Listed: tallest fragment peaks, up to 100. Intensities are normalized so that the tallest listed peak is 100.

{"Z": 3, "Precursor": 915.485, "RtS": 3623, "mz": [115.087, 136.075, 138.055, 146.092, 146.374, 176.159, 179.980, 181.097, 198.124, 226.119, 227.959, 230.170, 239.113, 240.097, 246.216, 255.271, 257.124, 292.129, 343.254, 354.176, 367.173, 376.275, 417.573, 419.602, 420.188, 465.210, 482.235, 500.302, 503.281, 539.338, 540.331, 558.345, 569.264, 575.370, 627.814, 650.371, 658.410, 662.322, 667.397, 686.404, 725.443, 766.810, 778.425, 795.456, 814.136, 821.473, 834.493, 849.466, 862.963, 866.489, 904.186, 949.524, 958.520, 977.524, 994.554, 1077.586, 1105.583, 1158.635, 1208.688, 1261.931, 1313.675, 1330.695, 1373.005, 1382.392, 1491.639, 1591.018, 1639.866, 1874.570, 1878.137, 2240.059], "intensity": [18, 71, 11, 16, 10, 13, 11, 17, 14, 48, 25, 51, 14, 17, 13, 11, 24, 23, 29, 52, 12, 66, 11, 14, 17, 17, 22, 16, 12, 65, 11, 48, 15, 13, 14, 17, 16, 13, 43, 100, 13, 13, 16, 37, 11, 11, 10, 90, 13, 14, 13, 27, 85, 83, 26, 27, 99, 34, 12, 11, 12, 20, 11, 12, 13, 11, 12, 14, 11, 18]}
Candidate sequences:
* (+229.16)-ISQQYQQPQQQSIYQQYK(+229.16), 99%
Elemental formula: C117[13C]8H192N30[15N]2O37 | Intensity explained: 71% | Cleavage: one end was not made by the enzyme
Annotation: b4 at 686.40 | b7 at 1105.58 | b5 at 849.47 | y5 at 958.52 | b6 at 977.52 | imm. Y at 136.08 | y1 at 376.28 | y2 at 539.34 | internal QQP at 354.18 | intact tag at 230.17 | internal QP at 226.12 | b3 at 558.35 | y3 at 667.40 | y4 at 795.46 | y7 at 1158.64 | b1 at 343.25 | a7 at 1077.59 | a6 at 949.52 | internal QQ at 257.12 | internal QY at 292.13 | internal QQPQ at 482.24 | b9 at 1330.70 | internal QQY at 420.19 | y3-NH3 at 650.37 | y4-NH3 at 778.43 | a4 at 658.41 | internal PQQQS at 569.26 | internal QP-CO at 198.12 | y11 at 1639.87 | b9-NH3 at 1313.68 | a5 at 821.47 | b3-H2O at 540.33

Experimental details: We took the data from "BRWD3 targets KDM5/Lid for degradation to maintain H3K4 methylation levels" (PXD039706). Organism of origin: Drosophila melanogaster. Sample details: material: embryos; time: 18-24 h after egg laying; extract: anti-HA immunoprecipitation; mixed conditions: BRWD3-HA IP and Oregon-R control IP, 3 replicates each. The protease used was trypsin. Run on Orbitrap Fusion, fragmented with HCD.